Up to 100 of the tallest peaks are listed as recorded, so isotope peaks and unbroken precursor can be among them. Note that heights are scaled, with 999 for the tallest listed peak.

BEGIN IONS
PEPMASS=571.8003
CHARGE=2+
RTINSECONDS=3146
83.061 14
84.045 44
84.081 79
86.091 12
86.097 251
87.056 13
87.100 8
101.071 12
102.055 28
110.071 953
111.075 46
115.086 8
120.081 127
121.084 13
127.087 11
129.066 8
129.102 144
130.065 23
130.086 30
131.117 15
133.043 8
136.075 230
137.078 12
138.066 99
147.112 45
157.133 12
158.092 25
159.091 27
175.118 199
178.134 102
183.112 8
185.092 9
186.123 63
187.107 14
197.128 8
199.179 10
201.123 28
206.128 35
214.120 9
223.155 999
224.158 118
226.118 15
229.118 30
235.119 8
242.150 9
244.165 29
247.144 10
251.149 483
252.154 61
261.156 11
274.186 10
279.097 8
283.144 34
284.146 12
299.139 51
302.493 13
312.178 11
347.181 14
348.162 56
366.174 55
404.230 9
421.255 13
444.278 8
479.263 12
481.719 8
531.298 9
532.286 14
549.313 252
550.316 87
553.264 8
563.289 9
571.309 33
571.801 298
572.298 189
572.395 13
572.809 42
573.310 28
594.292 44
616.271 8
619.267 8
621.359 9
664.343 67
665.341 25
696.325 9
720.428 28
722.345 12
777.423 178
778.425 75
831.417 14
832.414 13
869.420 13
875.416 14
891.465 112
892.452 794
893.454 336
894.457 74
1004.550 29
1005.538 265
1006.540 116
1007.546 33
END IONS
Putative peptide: HIN[+0.9840]IDQFVR 0.99
Molecular formula: C51H79N15O15
Error: -1.7 ppm
Backbone bonds with an ion: 8 of 8
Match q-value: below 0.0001
Source protein: Apolipoprotein B-100 (APOB, P04114)
Residues: 2101-2109
Taxon: Homo sapiens
Residues the ladder does not order: none
Matched peaks: 175.118 y1, 274.186 y2, 421.255 y3, 549.313 y4, 664.343 y5, 777.423 y6, 892.452 y7, 1005.538 y8, 251.149 b2, 366.174 b3, 479.263 b4, 594.292 b5, 722.345 b6, 869.420 b7, 158.092 y1-NH3, 404.230 y3-NH3, 531.298 y4-H2O, 532.286 y4-NH3, 875.416 y7-NH3, 348.162 b3-H2O, 223.155 a2, 563.289 p-NH3++, 571.801 p++, 201.123 internal-IN[+0.9840]-CO, 229.118 internal-IN[+0.9840], 247.144 internal-FV, 84.045 immonium Q-NH3, 86.097 immonium L/I, 101.071 immonium Q, 110.071 immonium H, 120.081 immonium F, 87.100 immonium L/I M+1, 111.075 immonium H M+1, 121.084 immonium F M+1, 224.158 a2 M+1, 252.154 b2 M+1, 550.316 y4 M+1, 572.298 p++ M+1, 665.341 y5 M+1, 778.425 y6 M+1, 893.454 y7 M+1, 894.457 y7 M+2, 1006.540 y8 M+1, 1007.546 y8 M+2

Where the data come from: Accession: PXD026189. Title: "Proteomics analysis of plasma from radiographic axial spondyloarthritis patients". The sample material stems from Homo sapiens. Sample conditions: material: depleted plasma; treatment: adalimumab; clinical group: axial spondyloarthritis, non-responder. Digest: trypsin. Instrument used: Q Exactive HF.